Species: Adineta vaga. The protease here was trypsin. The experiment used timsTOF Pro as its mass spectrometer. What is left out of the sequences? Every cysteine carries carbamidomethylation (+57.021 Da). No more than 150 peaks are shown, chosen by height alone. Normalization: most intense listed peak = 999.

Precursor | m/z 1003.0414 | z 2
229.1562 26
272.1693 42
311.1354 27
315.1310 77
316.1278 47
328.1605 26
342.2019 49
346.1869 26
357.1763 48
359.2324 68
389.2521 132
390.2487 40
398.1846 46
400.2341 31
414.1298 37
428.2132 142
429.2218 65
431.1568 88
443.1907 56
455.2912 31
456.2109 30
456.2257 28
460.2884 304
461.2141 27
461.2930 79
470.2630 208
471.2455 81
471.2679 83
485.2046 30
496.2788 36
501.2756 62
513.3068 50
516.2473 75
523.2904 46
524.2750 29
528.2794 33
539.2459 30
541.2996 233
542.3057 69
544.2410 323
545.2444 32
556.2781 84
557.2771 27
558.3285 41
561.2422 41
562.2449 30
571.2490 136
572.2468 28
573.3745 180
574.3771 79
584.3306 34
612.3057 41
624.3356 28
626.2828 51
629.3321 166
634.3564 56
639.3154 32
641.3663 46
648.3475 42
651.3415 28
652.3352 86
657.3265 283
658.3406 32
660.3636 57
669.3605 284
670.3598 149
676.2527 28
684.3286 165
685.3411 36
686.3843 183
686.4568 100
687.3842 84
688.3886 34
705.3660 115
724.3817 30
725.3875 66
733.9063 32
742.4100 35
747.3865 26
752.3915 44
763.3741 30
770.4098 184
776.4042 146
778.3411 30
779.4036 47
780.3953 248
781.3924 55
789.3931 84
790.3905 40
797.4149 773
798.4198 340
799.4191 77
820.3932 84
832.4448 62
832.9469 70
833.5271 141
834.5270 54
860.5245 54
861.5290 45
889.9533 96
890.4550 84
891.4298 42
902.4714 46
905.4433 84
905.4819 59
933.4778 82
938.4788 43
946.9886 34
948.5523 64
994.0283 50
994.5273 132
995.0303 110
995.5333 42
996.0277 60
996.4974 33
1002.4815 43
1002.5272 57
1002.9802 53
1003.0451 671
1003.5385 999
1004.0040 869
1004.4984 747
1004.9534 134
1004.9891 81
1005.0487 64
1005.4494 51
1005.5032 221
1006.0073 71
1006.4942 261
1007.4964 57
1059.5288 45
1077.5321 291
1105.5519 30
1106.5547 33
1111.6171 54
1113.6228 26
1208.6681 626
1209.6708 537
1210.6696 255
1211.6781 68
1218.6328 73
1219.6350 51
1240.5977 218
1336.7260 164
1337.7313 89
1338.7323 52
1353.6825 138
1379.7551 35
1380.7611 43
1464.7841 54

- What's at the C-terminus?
  R, that is, arginine.

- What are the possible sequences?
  {"ILDQAQQPYDFLIATIR": 0.99}

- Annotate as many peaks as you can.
  DQA internal at 315.1310, QAQ internal at 328.1605, b3+ at 342.2019, LDQ internal at 357.1763, y3+ at 389.2521, LDQA internal at 428.2132, DQAQ internal at 443.1907, y4+ at 460.2884, y4+ isotope at 461.2930, b4+ at 470.2630, b4+ isotope at 471.2679, a5+ at 513.3068, b5-H2O+ at 523.2904, b5-NH3+ at 524.2750, b5+ at 541.2996, b5+ isotope at 542.3057, y5+ at 573.3745, y5+ isotope at 574.3771, a6+ at 641.3663, b6-H2O+ at 651.3415, b6-NH3+ at 652.3352, b6+ at 669.3605, b6+ isotope at 670.3598, y6+ at 686.4568, y12-NH3++ at 724.3817, b7-H2O+ at 779.4036, b7-NH3+ at 780.3953, b7-NH3+ isotope at 781.3924, b7+ at 797.4149, b7+ isotope at 798.4198, b7+ 2nd isotope at 799.4191, y14++ at 832.4448, y14++ isotope at 832.9469, y7+ at 833.5271, y7+ isotope at 834.5270, y15++ at 889.9533, y15++ isotope at 890.4550, y8+ at 948.5523, p-H2O++ at 994.0283, p-NH3++ at 994.5273, p-NH3++ isotope at 995.0303, p-NH3++ 2nd isotope at 995.5333, p-NH3++ 3rd isotope at 996.0277, p++ at 1003.0451, p++ isotope at 1003.5385, y9+ at 1111.6171, y10+ at 1208.6681, y10+ isotope at 1209.6708, y10+ 2nd isotope at 1210.6696, y10+ 3rd isotope at 1211.6781, y11+ at 1336.7260, y11+ isotope at 1337.7313, y11+ 2nd isotope at 1338.7323, y12+ at 1464.7841

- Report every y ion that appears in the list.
  y3, y4, y5, y6, y7, y8, y9, y10, y11, y12, y14 and y15.

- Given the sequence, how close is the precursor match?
  Theoretical m/z 1003.0413; mass error +0.1 ppm.

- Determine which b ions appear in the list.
  b3, b4, b5, b6 and b7.

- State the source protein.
  Progesterone-induced-blocking factor 1 (EDS130_LOCUS16313, A0A814FIN1, Adineta ricciae), residues 575 to 591.